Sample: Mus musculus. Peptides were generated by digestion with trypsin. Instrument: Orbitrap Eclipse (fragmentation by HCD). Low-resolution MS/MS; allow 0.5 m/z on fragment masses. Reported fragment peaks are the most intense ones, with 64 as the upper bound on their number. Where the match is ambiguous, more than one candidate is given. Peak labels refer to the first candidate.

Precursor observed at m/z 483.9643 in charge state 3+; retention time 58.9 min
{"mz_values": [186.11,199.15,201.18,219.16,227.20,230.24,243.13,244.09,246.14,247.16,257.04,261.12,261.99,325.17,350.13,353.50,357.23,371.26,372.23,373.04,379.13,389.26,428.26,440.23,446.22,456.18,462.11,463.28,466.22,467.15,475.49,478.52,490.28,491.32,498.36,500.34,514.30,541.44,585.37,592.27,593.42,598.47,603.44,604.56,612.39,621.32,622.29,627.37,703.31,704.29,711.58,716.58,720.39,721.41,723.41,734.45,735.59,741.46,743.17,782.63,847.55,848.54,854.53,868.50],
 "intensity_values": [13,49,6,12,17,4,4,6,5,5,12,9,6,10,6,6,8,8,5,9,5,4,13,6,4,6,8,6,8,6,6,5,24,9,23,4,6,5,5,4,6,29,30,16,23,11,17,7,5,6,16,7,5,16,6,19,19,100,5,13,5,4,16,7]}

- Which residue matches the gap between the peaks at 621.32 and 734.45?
  gap=113.13; residue=leucine or isoleucine (L/I); residue mass=113.08

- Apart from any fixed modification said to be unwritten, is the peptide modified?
  No modification to report.

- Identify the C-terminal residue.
  Lysine [K].

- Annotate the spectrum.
  - y2-H2O, 243.13
- y2-NH3, 244.09
- y2, 261.12
- y3, 389.26
- y4, 490.28
- y4 13C, 491.32
- y5-H2O, 585.37
- y5, 603.44
- y5 13C, 604.56
- b6, 621.32
- b7, 734.45
- b8, 847.55

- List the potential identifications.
  LVHLSALIITQNK - 99%

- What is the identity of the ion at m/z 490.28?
  Ion: y4. m/z: 490.28. Corresponds to the last 4 residues (TQNK), charge 1+.

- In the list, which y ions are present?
  y2, y3, y4 and y5.

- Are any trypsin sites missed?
  It has none.

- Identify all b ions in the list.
  b6, b7 and b8.